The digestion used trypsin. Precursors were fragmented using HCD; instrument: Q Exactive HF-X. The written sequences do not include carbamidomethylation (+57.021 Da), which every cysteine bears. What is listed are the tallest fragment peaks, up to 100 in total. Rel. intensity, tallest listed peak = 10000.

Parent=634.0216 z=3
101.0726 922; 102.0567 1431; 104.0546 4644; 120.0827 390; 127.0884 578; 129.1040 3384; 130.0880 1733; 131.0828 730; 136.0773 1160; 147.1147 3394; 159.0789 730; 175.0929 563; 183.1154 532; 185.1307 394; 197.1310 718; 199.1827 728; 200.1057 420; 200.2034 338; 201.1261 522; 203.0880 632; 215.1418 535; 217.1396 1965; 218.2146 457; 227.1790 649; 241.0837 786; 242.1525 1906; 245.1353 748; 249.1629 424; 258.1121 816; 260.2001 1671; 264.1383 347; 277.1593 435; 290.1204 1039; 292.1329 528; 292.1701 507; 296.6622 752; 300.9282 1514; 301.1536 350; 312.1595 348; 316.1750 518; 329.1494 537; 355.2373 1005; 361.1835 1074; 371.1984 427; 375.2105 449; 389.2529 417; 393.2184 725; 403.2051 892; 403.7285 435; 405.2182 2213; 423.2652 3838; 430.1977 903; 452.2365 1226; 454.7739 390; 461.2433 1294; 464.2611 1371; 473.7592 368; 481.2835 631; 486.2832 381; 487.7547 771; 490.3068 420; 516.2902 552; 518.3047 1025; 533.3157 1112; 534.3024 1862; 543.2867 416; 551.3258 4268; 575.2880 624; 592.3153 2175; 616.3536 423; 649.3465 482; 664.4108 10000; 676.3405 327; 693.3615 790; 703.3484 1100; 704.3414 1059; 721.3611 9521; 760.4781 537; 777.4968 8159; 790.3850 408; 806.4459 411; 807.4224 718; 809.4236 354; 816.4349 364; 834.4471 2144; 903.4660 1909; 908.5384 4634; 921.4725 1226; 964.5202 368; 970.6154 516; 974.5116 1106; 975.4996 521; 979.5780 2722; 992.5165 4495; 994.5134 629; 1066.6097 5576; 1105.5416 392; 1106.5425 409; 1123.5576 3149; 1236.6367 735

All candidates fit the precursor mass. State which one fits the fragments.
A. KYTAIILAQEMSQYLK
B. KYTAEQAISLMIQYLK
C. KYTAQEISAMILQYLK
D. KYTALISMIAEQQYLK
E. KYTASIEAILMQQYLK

C - KYTAQEISAMILQYLK.

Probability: 0.99
What each peak is:
664.4108: y(5)
721.3611: b(6)
777.4968: y(6)
1066.6097: y(9)
104.0546: imm M
908.5384: y(7)
992.5165: b(9)
551.3258: y(4)
423.2652: y(3)
147.1147: y(1)
129.1040: y(1)-H2O
1123.5576: b(10)
979.5780: y(8)
405.2182: int LQY
592.3153: b(5)
834.4471: b(7)
217.1396: int MI-CO
903.4660: b(8)-H2O
242.1525: int LQ
534.3024: y(4)-NH3
130.0880: y(1)-NH3
260.2001: y(2)
102.0567: imm E
464.2611: b(4)
461.2433: b(8) 2+
921.4725: b(8)
452.2365: b(8)-H2O 2+
136.0773: imm Y
533.3157: y(4)-H2O
974.5116: b(9)-H2O
703.3484: b(6)-H2O
361.1835: b(6) 2+
290.1204: int SAM
518.3047: int ILQY
355.2373: int ILQ
101.0726: imm Q
430.1977: int TAQE
403.2051: int ISAM
258.1121: int QE
693.3615: a(6)
487.7547: b(9)-H2O 2+
296.6622: b(5) 2+
245.1353: int MI
1236.6367: b(11)
131.0828: int SA-CO
159.0789: int SA
199.1827: int IL-CO
393.2184: b(3)
227.1790: int IL
203.0880: int AM
575.2880: b(5)-NH3
175.0929: int AM-CO
329.1494: int AQE
183.1154: int IS-H2O
292.1329: int QY
201.1261: int IS
975.4996: b(9)-NH3
316.1750: int AMI
292.1701: b(2)
375.2105: b(3)-H2O
277.1593: int YL
371.1984: int QEI
249.1629: int YL-CO
200.1057: int AQ
389.2529: y(6) 2+
806.4459: a(7)
1106.5425: b(10)-NH3
1105.5416: b(10)-H2O
454.7739: y(7) 2+
486.2832: int MILQ
964.5202: a(9)
816.4349: b(7)-H2O
301.1536: int TAQ
264.1383: int QY-CO